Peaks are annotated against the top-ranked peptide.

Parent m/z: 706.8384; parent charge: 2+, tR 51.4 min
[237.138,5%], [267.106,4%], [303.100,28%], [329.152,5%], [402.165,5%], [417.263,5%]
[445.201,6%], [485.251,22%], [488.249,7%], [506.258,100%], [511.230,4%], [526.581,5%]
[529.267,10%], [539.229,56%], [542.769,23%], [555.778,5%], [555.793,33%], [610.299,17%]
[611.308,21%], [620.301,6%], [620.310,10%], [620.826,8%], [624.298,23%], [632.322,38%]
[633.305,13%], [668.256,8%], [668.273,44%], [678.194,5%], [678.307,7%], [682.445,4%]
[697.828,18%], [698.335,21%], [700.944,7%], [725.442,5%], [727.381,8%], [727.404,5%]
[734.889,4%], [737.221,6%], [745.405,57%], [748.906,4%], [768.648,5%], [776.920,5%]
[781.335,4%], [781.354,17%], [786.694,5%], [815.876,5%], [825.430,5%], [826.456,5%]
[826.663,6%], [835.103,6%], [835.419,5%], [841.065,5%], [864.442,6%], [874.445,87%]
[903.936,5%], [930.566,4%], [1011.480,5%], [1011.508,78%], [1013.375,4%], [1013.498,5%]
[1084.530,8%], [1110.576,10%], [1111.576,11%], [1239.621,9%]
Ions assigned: 237.138: int(VH) | 303.100: b2 | 329.152: y2 | 402.165: b3 | 417.263: int(LFR) | 485.251: y3 | 506.258: y7^2 | 539.229: b4 | 542.769: b8^2 | 555.793: y8^2 | 611.308: y9-H2O^2 | 620.310: y9^2 | 624.298: b9^2 | 632.322: y4 | 668.273: b5 | 697.828: p-H2O^2 | 698.335: p-NH3^2 | 745.405: y5 | 781.354: b6 | 874.445: y6 | 1011.508: y7 | 1084.530: b8 | 1110.576: y8 | 1111.576: y8 iso1 | 1239.621: y9
Peptide: [+42.0106]-MEVHELFRYF
Match confidence: 0.99
Calculated mass: 1411.6595 Da | Error: +2.0 ppm | Explained intensity: 76% | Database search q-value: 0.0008 | Taxon: Mus musculus | Precursor neutral mass: 1411.662 Da | Order not fixed by the main ion series: none

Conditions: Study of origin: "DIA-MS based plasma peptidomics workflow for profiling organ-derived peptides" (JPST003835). Species: Mus musculus. Experimental condition: material: liver; extract: endogenous peptide extract. The peptides were analyzed without enzymatic digestion. The experiment used timsTOF HT as its mass spectrometer.